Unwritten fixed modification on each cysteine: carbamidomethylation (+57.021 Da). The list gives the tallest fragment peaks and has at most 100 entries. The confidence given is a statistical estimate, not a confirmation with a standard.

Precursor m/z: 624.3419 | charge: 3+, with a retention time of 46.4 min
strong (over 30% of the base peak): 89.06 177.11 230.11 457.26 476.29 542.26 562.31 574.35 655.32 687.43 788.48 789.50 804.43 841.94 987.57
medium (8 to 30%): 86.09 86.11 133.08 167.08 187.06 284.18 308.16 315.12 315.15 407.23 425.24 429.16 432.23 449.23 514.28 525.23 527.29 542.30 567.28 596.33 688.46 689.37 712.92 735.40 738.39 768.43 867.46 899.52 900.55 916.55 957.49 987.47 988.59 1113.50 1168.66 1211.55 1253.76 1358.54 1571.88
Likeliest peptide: DAQNLLTQAQTIVNTLK [99%]
Modified residues: none
Formula: C80H139N23O28
Calculated monoisotopic mass: 1870.0160 Da
Precursor error: -6.5 ppm
Matched intensity: 36%
Termini: one end was not made by the enzyme
Order not shown by the fragments: D1-Q3, T7-Q8, V13-K17
Explained peaks: 788.48 [y7] | 574.35 [y5] | 542.26 [b5] | 987.57 [y9] | 687.43 [y6] | 457.26 [y4-H2O] | 655.32 [b6] | 916.55 [y8] | 315.12 [b3] | 525.23 [b5-NH3] | 738.39 [b7-H2O] | 899.52 [y8-NH3] | 429.16 [b4] | 712.92 [y13-H2O^2+]

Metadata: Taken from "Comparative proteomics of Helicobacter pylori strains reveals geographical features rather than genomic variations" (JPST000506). Recorded for this sample: organism: Helicobacter pylori. The proteins underwent trypsin digestion.